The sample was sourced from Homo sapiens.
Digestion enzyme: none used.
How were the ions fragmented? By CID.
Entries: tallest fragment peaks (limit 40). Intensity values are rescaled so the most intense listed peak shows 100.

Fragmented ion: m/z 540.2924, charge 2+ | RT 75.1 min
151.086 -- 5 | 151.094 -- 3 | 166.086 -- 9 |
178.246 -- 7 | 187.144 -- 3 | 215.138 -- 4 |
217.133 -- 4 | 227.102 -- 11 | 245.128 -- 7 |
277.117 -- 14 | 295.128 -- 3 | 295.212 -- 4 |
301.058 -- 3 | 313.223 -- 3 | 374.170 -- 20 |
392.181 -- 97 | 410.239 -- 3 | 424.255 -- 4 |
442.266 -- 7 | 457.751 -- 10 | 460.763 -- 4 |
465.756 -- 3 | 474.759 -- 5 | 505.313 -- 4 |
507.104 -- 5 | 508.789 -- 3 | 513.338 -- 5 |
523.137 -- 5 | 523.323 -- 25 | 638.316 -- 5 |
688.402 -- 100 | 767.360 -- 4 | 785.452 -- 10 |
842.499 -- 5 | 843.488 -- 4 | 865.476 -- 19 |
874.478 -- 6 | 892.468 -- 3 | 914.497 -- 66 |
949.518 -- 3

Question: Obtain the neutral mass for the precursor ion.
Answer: The calculation (m/z − 1.00728) × 2 returns 1078.570 Da.

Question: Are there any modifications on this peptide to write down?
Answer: No modification to report.

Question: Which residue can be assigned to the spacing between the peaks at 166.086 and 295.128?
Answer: The residue matching the gap of 129.042 is glutamate (E), residue mass 129.043.

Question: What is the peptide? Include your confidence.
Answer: KALEVFPEF
How sure: 0.99

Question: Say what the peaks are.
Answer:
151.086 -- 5 ? | 151.094 -- 3 ? | 166.086 -- 9 y1+ |
178.246 -- 7 ? | 187.144 -- 3 ? | 215.138 -- 4 ? |
217.133 -- 4 int. FP-CO | 227.102 -- 11 int. PE | 245.128 -- 7 int. FP |
277.117 -- 14 y2-H2O+ | 295.128 -- 3 y2+ | 295.212 -- 4 b3-H2O+ |
301.058 -- 3 ? | 313.223 -- 3 b3+ | 374.170 -- 20 y3-H2O+ |
392.181 -- 97 y3+ | 410.239 -- 3 ? | 424.255 -- 4 b4-H2O+ |
442.266 -- 7 b4+ | 457.751 -- 10 b8++ | 460.763 -- 4 ? |
465.756 -- 3 ? | 474.759 -- 5 ? | 505.313 -- 4 ? |
507.104 -- 5 ? | 508.789 -- 3 ? | 513.338 -- 5 ? |
523.137 -- 5 ? | 523.323 -- 25 b5-H2O+ | 638.316 -- 5 y5+ |
688.402 -- 100 b6+ | 767.360 -- 4 y6+ | 785.452 -- 10 b7+ |
842.499 -- 5 ? | 843.488 -- 4 ? | 865.476 -- 19 ? |
874.478 -- 6 ? | 892.468 -- 3 ? | 914.497 -- 66 b8+ |
949.518 -- 3 ?

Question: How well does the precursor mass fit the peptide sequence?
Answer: Error +0.3 ppm vs. calculated m/z 540.2922.

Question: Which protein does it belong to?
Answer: UDP-N-acetylglucosamine--peptide N-acetylglucosaminyltransferase 110 kDa subunit (OGT, O15294), residues 352 to 360.

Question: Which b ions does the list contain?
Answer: b3, b4, b6, b7 and b8.

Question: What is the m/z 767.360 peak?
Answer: The identity of the m/z 767.360 peak is y6+: the last 6 residues (EVFPEF), charge 1+.